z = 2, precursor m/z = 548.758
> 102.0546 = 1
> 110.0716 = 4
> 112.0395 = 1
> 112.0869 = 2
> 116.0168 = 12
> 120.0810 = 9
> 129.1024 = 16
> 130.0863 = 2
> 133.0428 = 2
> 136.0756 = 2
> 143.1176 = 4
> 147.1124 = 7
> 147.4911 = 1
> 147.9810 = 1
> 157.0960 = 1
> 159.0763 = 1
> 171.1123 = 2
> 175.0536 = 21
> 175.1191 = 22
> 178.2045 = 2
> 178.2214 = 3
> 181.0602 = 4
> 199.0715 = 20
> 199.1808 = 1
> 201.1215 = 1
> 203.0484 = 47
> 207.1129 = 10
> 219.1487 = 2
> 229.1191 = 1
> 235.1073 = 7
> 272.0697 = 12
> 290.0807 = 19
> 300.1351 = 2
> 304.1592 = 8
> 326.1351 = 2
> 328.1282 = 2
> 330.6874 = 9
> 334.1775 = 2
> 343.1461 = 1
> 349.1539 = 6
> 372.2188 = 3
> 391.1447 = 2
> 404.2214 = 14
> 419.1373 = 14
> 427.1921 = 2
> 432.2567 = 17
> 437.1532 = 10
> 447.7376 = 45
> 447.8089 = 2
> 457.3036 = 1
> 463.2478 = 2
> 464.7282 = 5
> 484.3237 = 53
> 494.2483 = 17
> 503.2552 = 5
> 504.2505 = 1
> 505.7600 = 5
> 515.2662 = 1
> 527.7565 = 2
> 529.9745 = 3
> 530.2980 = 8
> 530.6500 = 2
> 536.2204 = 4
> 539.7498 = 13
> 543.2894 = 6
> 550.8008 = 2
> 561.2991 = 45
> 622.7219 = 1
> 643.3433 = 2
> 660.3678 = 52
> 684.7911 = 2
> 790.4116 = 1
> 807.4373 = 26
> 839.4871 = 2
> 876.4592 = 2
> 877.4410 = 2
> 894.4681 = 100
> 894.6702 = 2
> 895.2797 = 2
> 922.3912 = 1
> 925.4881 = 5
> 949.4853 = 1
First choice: (ac)-C(cam)SFVEKER
Conf.: 0.90
Molecular formula: C46H73N13O16S | Monoisotopic mass: 1095.5019 Da | Backbone bonds with an ion: 7 of 7 | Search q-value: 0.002 | Measured neutral mass: 1095.501 Da | Residues whose order the peaks leave open: none
Fragment annotation: [(102.0546, "imm. E"), (112.0869, "imm. R-NH3"), (120.0810, "imm. F"), (133.0428, "imm. C(cam)"), (175.0536, "a1"), (175.1191, "y1"), (201.1215, "VE-CO internal"), (203.0484, "b1"), (207.1129, "SF-CO internal"), (229.1191, "VE internal"), (235.1073, "SF internal"), (272.0697, "b2-H2O"), (290.0807, "b2"), (304.1592, "y2"), (330.6874, "y5++"), (334.1775, "SFV internal"), (404.2214, "y6++"), (419.1373, "b3-H2O"), (432.2567, "y3"), (437.1532, "b3"), (447.7376, "y7++"), (536.2204, "b4"), (539.7498, "p-H2O++"), (543.2894, "y4-H2O"), (561.2991, "y4"), (643.3433, "y5-NH3"), (660.3678, "y5"), (790.4116, "y6-NH3"), (807.4373, "y6"), (876.4592, "y7-H2O"), (877.4410, "y7-NH3"), (894.4681, "y7"), (922.3912, "b7")]

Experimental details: The sample: run type: standard; material: synthetic tryptic peptide pool. Recorded with HCD fragmentation (instrument: Orbitrap Fusion ETD). Sample: chemically synthesised peptides.